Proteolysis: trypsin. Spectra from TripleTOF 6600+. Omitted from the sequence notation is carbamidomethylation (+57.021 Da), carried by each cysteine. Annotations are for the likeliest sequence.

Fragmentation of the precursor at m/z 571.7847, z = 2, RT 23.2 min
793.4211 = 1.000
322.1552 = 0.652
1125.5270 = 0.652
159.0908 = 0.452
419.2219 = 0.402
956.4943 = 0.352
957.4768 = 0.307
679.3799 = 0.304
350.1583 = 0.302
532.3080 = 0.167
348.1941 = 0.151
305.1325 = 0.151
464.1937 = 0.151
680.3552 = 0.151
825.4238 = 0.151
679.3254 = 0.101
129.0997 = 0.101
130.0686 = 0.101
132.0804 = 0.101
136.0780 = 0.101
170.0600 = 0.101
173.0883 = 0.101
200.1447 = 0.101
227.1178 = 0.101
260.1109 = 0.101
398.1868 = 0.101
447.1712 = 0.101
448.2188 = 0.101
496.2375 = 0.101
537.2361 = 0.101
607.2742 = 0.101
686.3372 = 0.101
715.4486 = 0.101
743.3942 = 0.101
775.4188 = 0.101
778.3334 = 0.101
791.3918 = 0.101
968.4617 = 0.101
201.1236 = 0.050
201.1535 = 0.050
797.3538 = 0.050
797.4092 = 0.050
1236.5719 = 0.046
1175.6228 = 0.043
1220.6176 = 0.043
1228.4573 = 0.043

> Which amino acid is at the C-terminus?
Lysine, written K.

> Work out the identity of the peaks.
| m/z | ion |
|---|---|
| 348.1941 | y3 |
| 419.2219 | y4 |
| 532.3080 | y5 |
| 679.3799 | y6 |
| 793.4211 | y7 |
| 956.4943 | y8 |
| 464.1937 | b3 |
| 775.4188 | y7-18 |
| 447.1712 | b3-17 |
| 322.1552 | a2 |
| 136.0780 | immonium Y |
| 159.0908 | immonium W |

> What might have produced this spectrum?
WYNFIASNK
P(correct): 0.99

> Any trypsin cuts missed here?
It has none.

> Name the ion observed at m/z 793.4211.
m/z 793.4211: y7, the last 7 residues (NFIASNK), charge 1+.

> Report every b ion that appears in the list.
b3.

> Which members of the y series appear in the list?
y3, y4, y5, y6, y7 and y8.